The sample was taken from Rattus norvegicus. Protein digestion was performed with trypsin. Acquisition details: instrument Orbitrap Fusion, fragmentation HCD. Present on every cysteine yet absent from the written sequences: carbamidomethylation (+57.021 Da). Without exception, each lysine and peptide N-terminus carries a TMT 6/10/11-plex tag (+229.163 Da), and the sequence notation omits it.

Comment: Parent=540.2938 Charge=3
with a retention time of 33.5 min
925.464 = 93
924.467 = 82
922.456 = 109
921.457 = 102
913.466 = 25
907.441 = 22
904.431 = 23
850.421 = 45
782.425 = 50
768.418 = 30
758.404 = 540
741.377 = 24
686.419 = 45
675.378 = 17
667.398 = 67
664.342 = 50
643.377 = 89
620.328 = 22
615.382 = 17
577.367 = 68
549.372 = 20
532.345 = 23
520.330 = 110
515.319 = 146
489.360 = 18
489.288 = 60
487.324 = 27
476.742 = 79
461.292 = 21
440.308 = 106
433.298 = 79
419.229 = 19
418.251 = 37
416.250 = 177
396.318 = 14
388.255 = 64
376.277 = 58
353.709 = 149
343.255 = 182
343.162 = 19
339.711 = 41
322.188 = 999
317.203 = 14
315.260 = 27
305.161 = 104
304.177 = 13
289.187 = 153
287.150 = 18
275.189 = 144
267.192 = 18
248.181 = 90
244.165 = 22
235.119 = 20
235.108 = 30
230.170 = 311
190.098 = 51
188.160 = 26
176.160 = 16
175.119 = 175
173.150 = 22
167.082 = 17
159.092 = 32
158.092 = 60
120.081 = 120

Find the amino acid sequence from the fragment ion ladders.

The precursor, m/z 540.2938 with charge state 3+, has neutral mass 1617.860 Da.

The y-ion series, read from the C-terminus, with a start of 19.018 (water plus a proton):
y1 376.277: +357.259 = K(+229.16)
y2 433.298: +57.021 = G
y3 520.330: +87.032 = S
y4 667.398: +147.068 = F
y5 782.425: +115.027 = D
y6 913.466: +131.041 = M
Final y -> MH+: 705.40 = a gap, not read here

Take a proton (1.007) as the start and read the b series from the N-terminus:
b1 343.255: +342.248 = L/I with the terminal +229.16
b2 440.308: +97.053 = P
b3 577.367: +137.059 = H

Given the precursor mass, the b ion at 577.367 and the y ion at 913.466 break bonds that are 129.04 apart: E

Record: peptide LPHEMDFSGK, matched; mass 1617.859 Da, calculated. The steps do not tell L from I, so the letters chosen there are not shown by the ladders.

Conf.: confident, 99%
Interpreted peaks:
- immonium F, 120.081
- cleaved tag, 230.170
- b3++, 289.187
- a1, 315.260
- b1, 343.255
- b4++, 353.709
- y1, 376.277
- b5++, 419.229
- y2, 433.298
- b2, 440.308
- b6++, 476.742
- y3, 520.330
- a3, 549.372
- b3, 577.367
- y4, 667.398
- y5, 782.425
- y6, 913.466